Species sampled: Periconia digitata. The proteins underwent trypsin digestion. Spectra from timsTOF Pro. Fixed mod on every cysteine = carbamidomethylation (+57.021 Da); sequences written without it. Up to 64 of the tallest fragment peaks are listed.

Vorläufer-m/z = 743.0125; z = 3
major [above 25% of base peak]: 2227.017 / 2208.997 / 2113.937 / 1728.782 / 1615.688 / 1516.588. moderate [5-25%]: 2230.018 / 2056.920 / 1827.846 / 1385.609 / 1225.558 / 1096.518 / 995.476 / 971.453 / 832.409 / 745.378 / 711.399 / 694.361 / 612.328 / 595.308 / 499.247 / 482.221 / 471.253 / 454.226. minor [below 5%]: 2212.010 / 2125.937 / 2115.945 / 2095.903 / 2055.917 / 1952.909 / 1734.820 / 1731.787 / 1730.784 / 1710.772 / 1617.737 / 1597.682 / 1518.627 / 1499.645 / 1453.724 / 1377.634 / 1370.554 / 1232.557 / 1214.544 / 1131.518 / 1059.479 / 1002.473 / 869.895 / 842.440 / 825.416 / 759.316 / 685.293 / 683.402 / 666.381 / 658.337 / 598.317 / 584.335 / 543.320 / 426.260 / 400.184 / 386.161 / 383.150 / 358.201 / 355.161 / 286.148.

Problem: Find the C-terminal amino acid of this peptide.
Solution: Lysine (K)

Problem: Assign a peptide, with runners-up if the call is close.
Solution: LGDNVLVMCETYSSDGKPNK (prob. 0.99)

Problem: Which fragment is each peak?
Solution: y(3)+ = 358.201, b(4)-NH3+ = 383.150, b(4)+ = 400.184, a(5)+ = 471.253, b(5)-NH3+ = 482.221, b(5)+ = 499.247, y(5)+ = 543.320, a(6)+ = 584.335, b(6)-NH3+ = 595.308, b(6)+ = 612.328, a(7)+ = 683.402, b(7)+ = 711.399, y(7)+ = 745.378, b(8)-NH3+ = 825.416, y(8)+ = 832.409, b(8)+ = 842.440, y(17)++ = 971.453, y(9)+ = 995.476, b(9)+ = 1002.473, y(10)+ = 1096.518, b(10)+ = 1131.518, b(11)-H2O+ = 1214.544, y(11)+ = 1225.558, b(11)+ = 1232.557, y(12)+ = 1385.609, y(14)-H2O+ = 1597.682, y(14)+ = 1615.688, y(15)-H2O+ = 1710.772, y(15)+ = 1728.782, y(16)+ = 1827.846, y(18)+ = 2056.920, y(19)-H2O+ = 2095.903, y(19)+ = 2113.937, parent+ = 2227.017